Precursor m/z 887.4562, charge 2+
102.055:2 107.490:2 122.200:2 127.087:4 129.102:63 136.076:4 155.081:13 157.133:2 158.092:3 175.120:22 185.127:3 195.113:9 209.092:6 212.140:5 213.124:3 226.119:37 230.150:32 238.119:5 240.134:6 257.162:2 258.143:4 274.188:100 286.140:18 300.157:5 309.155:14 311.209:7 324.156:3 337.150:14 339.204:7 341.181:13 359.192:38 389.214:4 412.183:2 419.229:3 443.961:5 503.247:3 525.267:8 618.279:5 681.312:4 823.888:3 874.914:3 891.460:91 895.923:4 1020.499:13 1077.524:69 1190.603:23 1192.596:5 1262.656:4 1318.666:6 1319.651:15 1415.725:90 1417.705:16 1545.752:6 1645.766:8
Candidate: TKEPGALGEPLYEDVR
P(correct): 99%
Explained intensity: 74%
Bonds covered: 11 of 15
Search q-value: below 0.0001
Neutral mass: 1772.898 Da
Annotation:
  175.120 y1
  274.188 y2
  389.214 y3
  681.312 y5
  891.460 y7
  1020.499 y8
  1077.524 y9
  1190.603 y10
  1318.666 y12
  1415.725 y13
  230.150 b2
  359.192 b3
  158.092 y1-NH3
  257.162 y2-NH3
  212.140 b2-H2O
  213.124 b2-NH3
  341.181 b3-H2O
  127.087 int. PG-CO
  155.081 int. PG
  157.133 int. AL-CO
  185.127 int. AL
  226.119 int. PGA
  240.134 int. KE-H2O
  258.143 int. KE
  300.157 int. LGE
  339.204 int. PGAL
  503.247 int. EPLY
  525.267 int. PGALGE
  618.279 int. PLYED
  102.055 imm E
  136.076 imm Y

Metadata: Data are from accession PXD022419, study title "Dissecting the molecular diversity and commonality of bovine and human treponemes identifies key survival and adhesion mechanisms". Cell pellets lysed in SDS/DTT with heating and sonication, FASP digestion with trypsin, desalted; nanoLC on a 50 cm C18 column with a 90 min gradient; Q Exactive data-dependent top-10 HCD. Recorded for this sample: material: cell pellet. Cleavage enzyme: trypsin. Data acquired on Q Exactive.